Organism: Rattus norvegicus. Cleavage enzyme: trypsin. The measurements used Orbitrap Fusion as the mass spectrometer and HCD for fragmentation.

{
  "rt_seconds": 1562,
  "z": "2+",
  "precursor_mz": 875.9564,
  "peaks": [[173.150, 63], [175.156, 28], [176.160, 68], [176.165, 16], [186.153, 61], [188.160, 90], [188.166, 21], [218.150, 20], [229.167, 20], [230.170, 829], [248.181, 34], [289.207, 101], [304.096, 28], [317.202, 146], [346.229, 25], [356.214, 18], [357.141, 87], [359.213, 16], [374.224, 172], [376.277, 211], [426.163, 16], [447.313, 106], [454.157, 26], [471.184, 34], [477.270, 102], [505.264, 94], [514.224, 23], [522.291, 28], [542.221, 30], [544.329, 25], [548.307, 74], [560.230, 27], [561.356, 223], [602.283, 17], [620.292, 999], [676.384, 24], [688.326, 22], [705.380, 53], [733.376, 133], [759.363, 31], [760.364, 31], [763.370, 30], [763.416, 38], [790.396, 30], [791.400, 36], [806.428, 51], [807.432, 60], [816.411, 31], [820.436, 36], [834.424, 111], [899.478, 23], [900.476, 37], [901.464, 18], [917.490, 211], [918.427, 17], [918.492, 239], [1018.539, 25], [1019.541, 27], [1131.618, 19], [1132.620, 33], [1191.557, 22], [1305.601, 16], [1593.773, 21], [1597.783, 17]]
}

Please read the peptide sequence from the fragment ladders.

The precursor at m/z 875.9564 with charge 2+ has a neutral mass of 1749.898 Da.

y series read C-terminus first; origin at water plus a proton (19.018):
y1 376.277: +357.259 = K(+229.16)
y2 447.313: +71.036 = A
y3 561.356: +114.043 = N
y4 676.384: +115.028 = D
y5 763.416: +87.032 = S
y6 820.436: +57.020 = G
y7 917.490: +97.054 = P
y8 1018.539: +101.049 = T
y9 1131.618: +113.079 = L/I
The gap from the last y ion to the whole peptide (MH+) is 619.29, which corresponds to unidentified residues

b fragments, read from the N-terminus, starting with one proton (1.007):
b1 317.202: +316.195 = S with the terminal +229.16
b2 374.224: +57.022 = G
b3 505.264: +131.040 = M
b4 620.292: +115.028 = D
b5 733.376: +113.084 = L/I
b6 834.424: +101.048 = T

(+229.16)-SGMDLTPGSDNAK(+229.16), calculated mass 1749.897 Da, is the peptide that was matched. Telling L from I takes more than these masses.

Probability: 0.99
Interpreted peaks: 230.170 whole tag | 289.207 a1 | 304.096 int(GMD) | 317.202 b1 | 346.229 a2 | 356.214 b2-H2O | 357.141 int(PGSD) | 374.224 b2 | 376.277 y1 | 447.313 y2 | 471.184 int(PGSDN) | 477.270 a3 | 505.264 b3 | 542.221 int(PGSDNA) | 544.329 y3-NH3 | 561.356 y3 | 602.283 b4-H2O | 620.292 b4 | 676.384 y4 | 705.380 a5 | 733.376 b5 | 763.416 y5 | 806.428 a6 | 816.411 b6-H2O | 820.436 y6 | 834.424 b6 | 899.478 y7-H2O | 917.490 y7 | 918.492 y7 isotope | 1018.539 y8 | 1019.541 y8 isotope | 1131.618 y9